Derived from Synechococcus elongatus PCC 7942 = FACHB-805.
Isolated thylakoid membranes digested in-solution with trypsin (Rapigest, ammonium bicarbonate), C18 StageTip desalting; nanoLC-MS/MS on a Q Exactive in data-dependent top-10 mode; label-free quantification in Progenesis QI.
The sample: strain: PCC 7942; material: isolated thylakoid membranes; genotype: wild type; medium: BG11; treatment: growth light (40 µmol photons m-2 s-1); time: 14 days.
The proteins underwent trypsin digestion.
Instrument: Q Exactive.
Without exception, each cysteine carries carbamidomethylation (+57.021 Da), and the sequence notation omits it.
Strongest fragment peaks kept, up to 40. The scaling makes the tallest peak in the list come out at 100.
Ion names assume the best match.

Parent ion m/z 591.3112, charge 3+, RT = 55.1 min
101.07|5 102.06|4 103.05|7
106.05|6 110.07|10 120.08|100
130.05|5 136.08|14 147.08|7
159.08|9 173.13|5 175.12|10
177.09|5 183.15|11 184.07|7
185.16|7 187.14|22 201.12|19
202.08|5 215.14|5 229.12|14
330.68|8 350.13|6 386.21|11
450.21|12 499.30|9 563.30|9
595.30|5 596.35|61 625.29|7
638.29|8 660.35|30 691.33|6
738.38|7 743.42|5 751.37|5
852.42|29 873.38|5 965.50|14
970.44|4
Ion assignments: y1 +R at 175.12, y4 +GAM[Oxidation] at 450.21, y5 +L at 563.30, y6 +P at 660.35, y6 2+ at 330.68, b2 +TI at 215.14, b6 at 625.29, b7 +I at 738.38, b8 +N at 852.42, b9 +I at 965.50, y4-CH4SO at 386.21, y5-CH4SO at 499.30, y6-CH4SO at 596.35, y7-CH4SO at 743.42, a2 at 187.14, H immonium at 110.07, F immonium at 120.08
Ranking:
* TITDHGINIFPLGAM[Oxidation]R, probability 99%
Elemental formula: C78H126N22O23S
Matched intensity: 67%
Bond coverage: 9 of 15